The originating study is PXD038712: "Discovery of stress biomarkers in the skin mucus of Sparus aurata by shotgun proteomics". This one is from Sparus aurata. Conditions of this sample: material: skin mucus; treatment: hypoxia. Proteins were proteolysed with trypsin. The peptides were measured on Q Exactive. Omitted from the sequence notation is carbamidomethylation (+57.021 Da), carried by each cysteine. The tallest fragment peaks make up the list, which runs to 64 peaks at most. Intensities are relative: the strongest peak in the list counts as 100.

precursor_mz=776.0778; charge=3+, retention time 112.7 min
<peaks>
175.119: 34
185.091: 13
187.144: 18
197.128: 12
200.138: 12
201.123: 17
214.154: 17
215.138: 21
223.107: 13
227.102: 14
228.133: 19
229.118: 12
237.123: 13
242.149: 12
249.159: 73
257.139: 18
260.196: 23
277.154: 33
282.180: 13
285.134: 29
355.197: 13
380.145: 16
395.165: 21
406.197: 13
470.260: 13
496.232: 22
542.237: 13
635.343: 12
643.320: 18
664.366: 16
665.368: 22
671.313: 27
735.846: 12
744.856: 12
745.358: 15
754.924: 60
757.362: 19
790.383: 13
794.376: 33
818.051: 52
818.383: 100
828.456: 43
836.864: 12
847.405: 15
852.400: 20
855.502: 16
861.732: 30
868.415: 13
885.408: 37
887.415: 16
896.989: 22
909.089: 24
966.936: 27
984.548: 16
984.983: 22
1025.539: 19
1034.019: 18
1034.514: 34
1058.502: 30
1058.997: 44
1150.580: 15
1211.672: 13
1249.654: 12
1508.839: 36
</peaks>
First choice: YLEQHFPSLNIENRPEVLK
Probability: 0.99
Molecular formula: C106H164N28O31; Theoretical neutral mass: 2325.2117 Da; Explained intensity: 42%; From protein: Heterochromatin protein 1-binding protein 3 (HP1BP3, A0A671YHR3); Residues: 257-275; Measured neutral mass: 2325.212 Da; Stretches of unproven order: Y1-L2, P7-L9, N10-I11, N13-V17, L18-K19
What each peak is: {"a2": 249.16, "y2": 260.20, "b2": 277.15, "internal-EQH": 395.17, "b3": 406.20, "internal-LNIE": 470.26, "internal-EQHF": 542.24, "a5": 643.32, "b5": 671.31, "y13^2": 754.92, "a6": 790.38, "b6": 818.38, "y14^2": 828.46, "y7": 855.50, "y15^2": 896.99, "y8": 984.55, "y17^2": 1025.54, "b17^2": 1034.02, "b17^2+i": 1034.51, "y10": 1211.67, "y13": 1508.84}